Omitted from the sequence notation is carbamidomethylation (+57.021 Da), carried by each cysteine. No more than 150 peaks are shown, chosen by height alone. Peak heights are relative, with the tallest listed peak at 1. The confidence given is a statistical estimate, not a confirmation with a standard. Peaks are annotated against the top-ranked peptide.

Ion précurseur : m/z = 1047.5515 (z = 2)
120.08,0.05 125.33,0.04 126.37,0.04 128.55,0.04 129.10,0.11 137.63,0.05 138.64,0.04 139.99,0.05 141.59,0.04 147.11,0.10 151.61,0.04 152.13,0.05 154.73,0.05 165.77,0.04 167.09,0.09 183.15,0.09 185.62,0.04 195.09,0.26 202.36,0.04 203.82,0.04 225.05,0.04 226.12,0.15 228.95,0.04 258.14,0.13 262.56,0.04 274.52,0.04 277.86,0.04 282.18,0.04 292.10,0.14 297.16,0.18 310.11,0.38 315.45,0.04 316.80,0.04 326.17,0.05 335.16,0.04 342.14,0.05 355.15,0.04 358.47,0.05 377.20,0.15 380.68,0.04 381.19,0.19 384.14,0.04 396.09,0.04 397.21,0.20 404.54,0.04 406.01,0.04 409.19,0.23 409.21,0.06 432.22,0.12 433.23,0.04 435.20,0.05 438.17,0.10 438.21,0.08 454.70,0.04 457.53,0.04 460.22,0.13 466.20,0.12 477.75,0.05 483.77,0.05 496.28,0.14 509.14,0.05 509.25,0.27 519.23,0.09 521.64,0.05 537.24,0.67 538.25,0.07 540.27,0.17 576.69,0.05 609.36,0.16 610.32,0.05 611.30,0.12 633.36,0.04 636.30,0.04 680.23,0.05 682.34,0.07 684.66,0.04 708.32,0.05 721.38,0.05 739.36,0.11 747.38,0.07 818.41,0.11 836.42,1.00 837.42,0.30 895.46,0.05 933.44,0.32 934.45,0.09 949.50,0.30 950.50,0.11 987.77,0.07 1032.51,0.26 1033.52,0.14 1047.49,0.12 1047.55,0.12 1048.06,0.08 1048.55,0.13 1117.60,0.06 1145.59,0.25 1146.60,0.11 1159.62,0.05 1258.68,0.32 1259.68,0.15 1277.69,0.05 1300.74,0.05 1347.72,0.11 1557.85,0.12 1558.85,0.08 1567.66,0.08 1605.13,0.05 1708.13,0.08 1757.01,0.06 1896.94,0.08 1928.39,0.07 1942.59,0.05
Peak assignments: y1 +K = 147.11, y3 +TE = 377.20, y4 +Y = 540.27, y5 +A = 611.30, y6 +A = 682.34, y7 +G = 739.36, y8 +P = 836.42, y9 +L = 949.50, y13 = 1347.72, y15 +PI = 1557.85, b2 +HG = 195.09, b3 +D = 310.11, b4 +V = 409.19, b5 +G = 466.20, b6 +A = 537.24, b8 +PI = 747.38, b9 +A = 818.41, b10 +D = 933.44, b11 +V = 1032.51, b12 +I = 1145.59, b13 +L = 1258.68, y1-H2O = 129.10, y2-H2O = 258.14, b3-H2O = 292.10, b6-H2O = 519.23, a2 = 167.09, a4 = 381.19, a5 = 438.21, a6 = 509.25, a12 = 1117.60, parent^2 = 1047.55, int GAP = 226.12, int API = 282.18, int PGAA = 297.16, int PIAD = 397.21, int PGAAY = 460.22, int PIADV = 496.28, int PIADVI = 609.36, b6 isotope = 538.25, y8 isotope = 837.42, b10 isotope = 934.45, y9 isotope = 950.50, b11 isotope = 1033.52, parent^2 isotope = 1048.06, parent^2 2nd isotope = 1048.55, b12 isotope = 1146.60, b13 isotope = 1259.68, y15 isotope = 1558.85
Assignment: HGDVGAPIADVILPGAAYTEK
Posterior probability: 99%
Mods: none
Chemical formula: C94H148N24O30
Theoretical neutral mass: 2093.0793 Da
Mass error: +4.4 ppm
Bond coverage: 17 of 20
Taxon: Homo sapiens
Measured neutral mass: 2093.088 Da

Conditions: Species: Homo sapiens. Conditions of this sample: clinical group: histologically normal; time: adult; material: heart; extract: basic reversed-phase peptide fractionation; method: basic reversed-phase fractionation, LTQ Orbitrap Elite; fraction: 23. The spectra were recorded with HCD fragmentation.